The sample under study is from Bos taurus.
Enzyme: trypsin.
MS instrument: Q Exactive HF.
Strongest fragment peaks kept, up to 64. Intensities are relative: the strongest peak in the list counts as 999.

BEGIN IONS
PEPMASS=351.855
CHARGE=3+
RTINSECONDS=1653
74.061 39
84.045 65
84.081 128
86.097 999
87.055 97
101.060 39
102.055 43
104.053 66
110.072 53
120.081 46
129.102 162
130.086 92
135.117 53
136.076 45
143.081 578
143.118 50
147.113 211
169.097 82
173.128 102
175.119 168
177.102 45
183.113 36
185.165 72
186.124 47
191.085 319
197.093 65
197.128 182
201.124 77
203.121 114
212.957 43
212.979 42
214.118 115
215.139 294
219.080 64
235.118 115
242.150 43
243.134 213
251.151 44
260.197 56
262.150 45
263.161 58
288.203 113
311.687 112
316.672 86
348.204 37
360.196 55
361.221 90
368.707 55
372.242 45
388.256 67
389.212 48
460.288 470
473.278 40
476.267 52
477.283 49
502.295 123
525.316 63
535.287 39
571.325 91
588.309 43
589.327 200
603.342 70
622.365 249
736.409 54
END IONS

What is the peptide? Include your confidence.
SMVNPHIQK
ID confidence: near certain, 98%

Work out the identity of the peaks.
147.113: y1 +K | 74.061: y1^2+ | 388.256: y3 +IQ | 525.316: y4 +H | 263.161: y4^2+ | 622.365: y5 +P | 311.687: y5^2+ | 736.409: y6 +N | 368.707: y6^2+ | 219.080: b2 +SM | 129.102: y1-H2O | 130.086: y1-NH3 | 360.196: y6-NH3^2+ | 191.085: a2 | 348.204: PHI internal | 84.045: Q-NH3 immonium | 84.081: K-NH3 immonium | 86.097: L/I immonium | 87.055: N immonium | 104.053: M immonium | 110.072: H immonium

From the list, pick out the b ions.
b2.